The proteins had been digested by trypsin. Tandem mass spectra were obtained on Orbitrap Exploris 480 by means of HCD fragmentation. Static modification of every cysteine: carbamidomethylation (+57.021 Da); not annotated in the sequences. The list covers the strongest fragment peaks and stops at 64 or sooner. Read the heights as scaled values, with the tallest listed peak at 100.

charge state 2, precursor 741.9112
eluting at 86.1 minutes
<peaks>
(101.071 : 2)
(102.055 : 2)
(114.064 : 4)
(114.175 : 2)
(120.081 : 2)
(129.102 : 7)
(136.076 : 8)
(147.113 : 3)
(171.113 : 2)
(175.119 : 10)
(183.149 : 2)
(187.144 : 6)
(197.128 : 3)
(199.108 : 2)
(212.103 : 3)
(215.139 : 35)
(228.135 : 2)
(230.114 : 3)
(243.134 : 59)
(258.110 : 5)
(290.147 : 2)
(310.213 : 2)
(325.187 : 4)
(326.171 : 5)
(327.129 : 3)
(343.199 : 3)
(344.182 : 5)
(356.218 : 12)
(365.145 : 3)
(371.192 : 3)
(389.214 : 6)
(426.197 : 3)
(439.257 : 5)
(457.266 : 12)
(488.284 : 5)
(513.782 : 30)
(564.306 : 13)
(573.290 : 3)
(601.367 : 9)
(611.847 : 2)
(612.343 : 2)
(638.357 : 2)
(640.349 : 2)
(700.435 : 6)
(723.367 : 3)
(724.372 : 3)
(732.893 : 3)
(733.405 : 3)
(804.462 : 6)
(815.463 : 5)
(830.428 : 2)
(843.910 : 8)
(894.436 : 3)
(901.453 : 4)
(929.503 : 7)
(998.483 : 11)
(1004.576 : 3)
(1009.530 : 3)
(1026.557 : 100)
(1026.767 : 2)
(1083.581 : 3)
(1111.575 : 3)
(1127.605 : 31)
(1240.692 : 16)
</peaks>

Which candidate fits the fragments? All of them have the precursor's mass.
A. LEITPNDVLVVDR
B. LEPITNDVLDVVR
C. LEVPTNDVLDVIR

A.

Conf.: 0.99
Annotation: 1026.557 = y9; 243.134 = b2; 215.139 = a2; 1127.605 = y10; 513.782 = y9 2+; 1240.692 = y11; 564.306 = y10 2+; 356.218 = b3; 457.266 = b4; 175.119 = y1; 601.367 = y5; 929.503 = y8; 700.435 = y6; 389.214 = y3; 344.182 = int(EIT); 815.463 = y7; 326.171 = int(EIT-H2O); 488.284 = y4; 439.257 = b4-H2O; 212.103 = int(PN); 733.405 = parent-NH3 2+; 1009.530 = y9-NH3; 327.129 = int(PND); 426.197 = int(PNDV); 290.147 = y2; 102.055 = imm. E; 171.113 = int(TP-CO); 199.108 = int(TP); 611.847 = y11-H2O 2+